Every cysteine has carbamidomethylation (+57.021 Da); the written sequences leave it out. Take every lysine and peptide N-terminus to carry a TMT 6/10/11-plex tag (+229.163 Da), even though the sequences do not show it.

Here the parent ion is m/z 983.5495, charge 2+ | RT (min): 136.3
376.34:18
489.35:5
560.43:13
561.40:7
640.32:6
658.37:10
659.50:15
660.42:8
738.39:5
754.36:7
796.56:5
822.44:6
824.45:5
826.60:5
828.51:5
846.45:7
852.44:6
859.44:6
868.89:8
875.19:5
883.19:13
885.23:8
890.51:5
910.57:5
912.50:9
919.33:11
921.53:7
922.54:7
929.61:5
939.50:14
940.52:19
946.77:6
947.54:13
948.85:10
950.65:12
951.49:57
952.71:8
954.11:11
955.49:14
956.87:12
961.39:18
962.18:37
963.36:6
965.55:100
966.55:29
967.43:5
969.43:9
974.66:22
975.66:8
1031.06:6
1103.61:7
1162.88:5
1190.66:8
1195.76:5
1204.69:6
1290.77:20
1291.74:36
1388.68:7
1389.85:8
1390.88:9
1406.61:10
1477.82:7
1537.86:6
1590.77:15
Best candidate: FLACNPVM[+15.9949]IDAIK, 0.99
PTMs: oxidation on M8; Chemical formula: C83[13C]8H150N18[15N]2O23S2; Mass error: +0.6 ppm; Explained intensity: 19%; Backbone bonds with an ion: 5 of 12; Order not fixed by the main ion series: F1-A3, C4-I9
Ions assigned: 1291.74 -> b9 | 974.66 -> parent-18^2 | 376.34 -> y1 | 1590.77 -> b12 | 560.43 -> y3 | 658.37 -> y4-17 | 1406.61 -> b10 | 1389.85 -> b10-17 | 561.40 -> b3 | 1477.82 -> b11 | 489.35 -> y2

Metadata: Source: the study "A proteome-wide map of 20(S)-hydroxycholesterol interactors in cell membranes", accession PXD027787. The specimen is from Mus musculus. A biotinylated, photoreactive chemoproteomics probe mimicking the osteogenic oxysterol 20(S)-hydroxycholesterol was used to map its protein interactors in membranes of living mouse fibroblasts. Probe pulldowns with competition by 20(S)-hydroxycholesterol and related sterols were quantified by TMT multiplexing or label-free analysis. Sample details: strain: NIH3T3; material: cell lysate; extract: biotinylated 20(S)-hydroxycholesterol probe pulldown; method: TMT6plex labelling, real-time search. The peptides come from proteins digested with trypsin. How were the ions fragmented? By CID. Fragment m/z values are accurate only to about 0.5.